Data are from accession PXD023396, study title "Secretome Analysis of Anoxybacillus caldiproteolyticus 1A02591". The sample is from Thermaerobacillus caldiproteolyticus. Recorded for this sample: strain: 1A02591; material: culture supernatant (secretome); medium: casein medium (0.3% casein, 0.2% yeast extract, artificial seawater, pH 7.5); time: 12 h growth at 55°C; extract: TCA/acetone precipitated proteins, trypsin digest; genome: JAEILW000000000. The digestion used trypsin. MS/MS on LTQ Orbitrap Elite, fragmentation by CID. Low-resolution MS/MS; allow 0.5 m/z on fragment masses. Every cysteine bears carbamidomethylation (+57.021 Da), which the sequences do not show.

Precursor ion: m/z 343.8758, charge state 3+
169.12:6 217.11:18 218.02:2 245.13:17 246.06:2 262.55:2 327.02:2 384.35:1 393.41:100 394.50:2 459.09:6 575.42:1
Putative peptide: IMPIVGSGKK
Confidence in the match: fairly confident
Modified residues: none | Precursor error: +0.3 ppm | Matched intensity: 86% | Backbone bonds with an ion: 2 of 9 | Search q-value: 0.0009 | From protein: Putative oxidoreductase (HNR31_002723, A0A7V9Z8E4) | Stretches of unproven order: I1-M2, P3-I4, V5-K10
Labelled peaks: {"217.11": "a2", "245.13": "b2", "262.55": "y8(3+)", "393.41": "y8(2+)", "575.42": "y6"}